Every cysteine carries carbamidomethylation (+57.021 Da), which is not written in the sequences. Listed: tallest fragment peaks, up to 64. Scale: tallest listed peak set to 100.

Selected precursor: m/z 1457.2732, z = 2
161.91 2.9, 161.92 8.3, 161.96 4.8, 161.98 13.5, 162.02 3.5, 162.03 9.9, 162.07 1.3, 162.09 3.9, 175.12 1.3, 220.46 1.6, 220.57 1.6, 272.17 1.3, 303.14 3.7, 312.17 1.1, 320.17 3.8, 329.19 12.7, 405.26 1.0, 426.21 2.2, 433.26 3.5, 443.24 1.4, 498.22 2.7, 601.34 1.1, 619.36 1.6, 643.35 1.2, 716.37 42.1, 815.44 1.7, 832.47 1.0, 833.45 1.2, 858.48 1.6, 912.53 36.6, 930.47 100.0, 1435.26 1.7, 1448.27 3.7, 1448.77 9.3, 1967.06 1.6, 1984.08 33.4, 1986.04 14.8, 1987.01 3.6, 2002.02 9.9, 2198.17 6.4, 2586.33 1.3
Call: YRIPADVDPLAITSSLSSDGVLTVNGPR - probable
PTMs: none; Matched intensity: 78%; Bonds covered: 12 of 27; Order not fixed by the main ion series: Y1-R2, P4-A5, P9-D19, G20-L22, T23-V24
Marked peaks: 175.12 is y1, 272.17 is y2, 303.14 is b2-NH3, 312.17 is y3-NH3, 320.17 is b2, 329.19 is y3, 405.26 is a3, 426.21 is y4-NH3, 433.26 is b3, 443.24 is y4, 498.22 is int PADVD, 601.34 is b5, 643.35 is y6, 716.37 is b6, 815.44 is b7, 912.53 is y9, 930.47 is b8, 1448.27 is prec-H2O++, 1448.77 is prec-H2O++ 13C, 1967.06 is y20-NH3, 1984.08 is y20, 2002.02 is b19, 2198.17 is y22

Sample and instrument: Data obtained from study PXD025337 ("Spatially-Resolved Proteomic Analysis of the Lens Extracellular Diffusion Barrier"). The biological material was derived from Bos taurus. The sample: material: lens cortex (laser capture microdissected). The sample was digested using trypsin. For these measurements the instrument was Q Exactive Plus and fragmentation was done by HCD.